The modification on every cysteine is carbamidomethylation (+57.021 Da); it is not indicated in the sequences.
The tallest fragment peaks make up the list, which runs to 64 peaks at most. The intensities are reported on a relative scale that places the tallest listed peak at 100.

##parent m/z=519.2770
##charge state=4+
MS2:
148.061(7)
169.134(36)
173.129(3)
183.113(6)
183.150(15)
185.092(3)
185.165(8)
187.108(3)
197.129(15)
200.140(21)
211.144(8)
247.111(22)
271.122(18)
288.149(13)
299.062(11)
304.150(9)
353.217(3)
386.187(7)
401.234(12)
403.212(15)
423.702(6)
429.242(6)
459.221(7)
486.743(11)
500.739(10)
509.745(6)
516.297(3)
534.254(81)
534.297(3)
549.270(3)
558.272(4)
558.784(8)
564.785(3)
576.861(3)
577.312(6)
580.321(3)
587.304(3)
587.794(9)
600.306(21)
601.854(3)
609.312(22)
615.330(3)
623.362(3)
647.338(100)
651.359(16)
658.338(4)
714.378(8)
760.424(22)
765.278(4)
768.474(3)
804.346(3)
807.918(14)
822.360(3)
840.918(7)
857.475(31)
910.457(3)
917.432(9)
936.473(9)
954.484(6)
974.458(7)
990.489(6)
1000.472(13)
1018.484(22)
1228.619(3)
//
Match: AKPVSQMRM[Oxidation]ATPLLMRPM 45%; alternatively AKPVSQM[Oxidation]RMATPLLMRPM 45%
The peaks do not settle the modification site.
Protein match: H-2 class II histocompatibility antigen gamma chain (Cd74, P04441)
Protein positions: 84-101
Species: Mus musculus
Neutral mass: 2073.079 Da
Interpreted peaks for the first candidate: 647.338 y(5) | 534.254 y(4) | 169.134 internal PV-CO | 857.475 y(7) | 609.312 b(11)^2 | 247.111 y(2) | 760.424 y(6) | 600.306 b(11)-H2O^2 | 200.140 b(2) | 197.129 internal PV | 183.150 internal PL-CO | 403.212 y(3) | 288.149 internal MR | 401.234 internal LMR | 714.378 b(13)^2 | 558.784 b(10)^2 | 211.144 internal PL | 386.187 y(3)-NH3 | 429.242 y(7)^2 | 183.113 b(2)-NH3 | 658.338 y(11)-NH3^2 | 187.108 internal VS

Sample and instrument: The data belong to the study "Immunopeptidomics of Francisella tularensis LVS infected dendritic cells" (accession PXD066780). No protease digestion was performed before the peptides were measured. Which instrument? Q Exactive.